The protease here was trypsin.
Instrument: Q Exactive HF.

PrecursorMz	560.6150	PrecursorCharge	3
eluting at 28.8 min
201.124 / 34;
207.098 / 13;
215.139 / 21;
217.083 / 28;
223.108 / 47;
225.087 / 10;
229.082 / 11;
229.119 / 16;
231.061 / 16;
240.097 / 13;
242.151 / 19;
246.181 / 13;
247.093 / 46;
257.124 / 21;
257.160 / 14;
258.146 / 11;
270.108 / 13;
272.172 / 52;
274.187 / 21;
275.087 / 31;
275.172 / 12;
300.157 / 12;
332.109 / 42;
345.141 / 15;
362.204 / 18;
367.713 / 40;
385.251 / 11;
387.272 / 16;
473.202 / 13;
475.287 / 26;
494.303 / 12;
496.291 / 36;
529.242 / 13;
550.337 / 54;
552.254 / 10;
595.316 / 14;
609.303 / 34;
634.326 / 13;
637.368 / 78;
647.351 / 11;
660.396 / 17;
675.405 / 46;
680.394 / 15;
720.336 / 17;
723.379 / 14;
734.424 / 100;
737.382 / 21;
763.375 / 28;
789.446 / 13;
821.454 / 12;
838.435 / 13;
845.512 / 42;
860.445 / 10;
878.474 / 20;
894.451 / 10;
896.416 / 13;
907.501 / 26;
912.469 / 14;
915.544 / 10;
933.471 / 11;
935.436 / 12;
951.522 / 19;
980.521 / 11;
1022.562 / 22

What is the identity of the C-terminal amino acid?
It is arginine (R).

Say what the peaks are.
[(734.424, "y6"), (637.368, "y5"), (550.337, "y4"), (367.713, "y6(2+)"), (217.083, "b2"), (274.187, "y2"), (878.474, "y8"), (387.272, "y3"), (345.141, "b3"), (595.316, "y11-18(2+)"), (257.160, "y2-17"), (723.379, "y13-18(2+)"), (473.202, "b4"), (821.454, "y7")]

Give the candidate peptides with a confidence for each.
SEQQLDTGSPSYIVR (confident)